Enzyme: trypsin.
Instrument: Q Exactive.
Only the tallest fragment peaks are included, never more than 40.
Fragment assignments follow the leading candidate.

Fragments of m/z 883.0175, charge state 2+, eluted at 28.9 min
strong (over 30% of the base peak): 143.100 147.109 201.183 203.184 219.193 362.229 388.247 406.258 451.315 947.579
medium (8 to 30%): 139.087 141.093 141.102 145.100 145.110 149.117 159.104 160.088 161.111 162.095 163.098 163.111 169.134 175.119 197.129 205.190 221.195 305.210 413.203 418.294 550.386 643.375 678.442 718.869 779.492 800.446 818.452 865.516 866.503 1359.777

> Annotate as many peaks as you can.
y1 +K(itraq8) 451.32, y2 +V 550.39, y4 +GA 678.44, y5 +T 779.49, y7 +PA 947.58, y11 1359.78, b1 +(itraq8)-T 406.26, b5 818.45, b5-H2O 800.45, int PVTD 413.20, cleaved tag 305.21

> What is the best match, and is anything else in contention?
1) (itraq8)-TPVTDPATGAVK(itraq8) (0.99)

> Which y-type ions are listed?
y1, y2, y4, y5, y7 and y11.

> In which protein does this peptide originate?
Very long-chain specific acyl-CoA dehydrogenase, mitochondrial (ACADVL, P49748), residues 265 to 276.

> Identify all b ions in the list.
b1 and b5.

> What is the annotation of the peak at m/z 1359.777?
m/z 1359.777 corresponds to y11, i.e. the last 11 residues (PVTDPATGAVK), charge 1+.